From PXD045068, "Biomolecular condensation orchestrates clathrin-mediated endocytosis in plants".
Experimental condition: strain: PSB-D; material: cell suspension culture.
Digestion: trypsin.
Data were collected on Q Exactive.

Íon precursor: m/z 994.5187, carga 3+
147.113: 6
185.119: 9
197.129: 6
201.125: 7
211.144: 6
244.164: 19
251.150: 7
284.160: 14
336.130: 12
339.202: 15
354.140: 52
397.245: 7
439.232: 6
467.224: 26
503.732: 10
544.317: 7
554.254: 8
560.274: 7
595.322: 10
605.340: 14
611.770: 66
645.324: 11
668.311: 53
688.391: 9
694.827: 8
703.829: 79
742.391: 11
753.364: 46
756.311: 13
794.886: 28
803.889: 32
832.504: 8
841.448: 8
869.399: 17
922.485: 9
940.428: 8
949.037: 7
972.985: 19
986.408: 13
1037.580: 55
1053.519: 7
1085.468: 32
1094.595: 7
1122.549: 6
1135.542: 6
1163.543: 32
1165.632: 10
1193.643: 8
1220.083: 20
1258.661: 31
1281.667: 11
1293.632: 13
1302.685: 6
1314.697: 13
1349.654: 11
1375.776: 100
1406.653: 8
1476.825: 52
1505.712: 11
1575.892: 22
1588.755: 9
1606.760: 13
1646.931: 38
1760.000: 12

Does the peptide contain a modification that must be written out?
No, none.

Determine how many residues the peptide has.
27 residues long.

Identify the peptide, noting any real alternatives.
SEHISSDTEVHLAVTPLQPVVFFGFPK 99%

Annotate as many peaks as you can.
y1 at 147.113 | PV internal at 197.129 | IS internal at 201.125 | PL internal at 211.144 | y2 at 244.164 | HI internal at 251.150 | b3-H2O at 336.130 | PLQ internal at 339.202 | b3 at 354.140 | a4 at 439.232 | b4 at 467.224 | b5 at 554.254 | y5 at 595.322 | b11++ at 611.770 | b12++ at 668.311 | y12++ at 688.391 | b13-H2O++ at 694.827 | b13++ at 703.829 | y6 at 742.391 | b14++ at 753.364 | b7 at 756.311 | b15-H2O++ at 794.886 | b15++ at 803.889 | y17++ at 949.037 | b18++ at 972.985 | b9 at 986.408 | y9 at 1037.580 | b10 at 1085.468 | y10 at 1165.632 | y24++ at 1314.697 | y12 at 1375.776 | b13 at 1406.653 | y13 at 1476.825 | b14 at 1505.712 | y14 at 1575.892 | b15-H2O at 1588.755 | b15 at 1606.760 | y15 at 1646.931 | y16 at 1760.000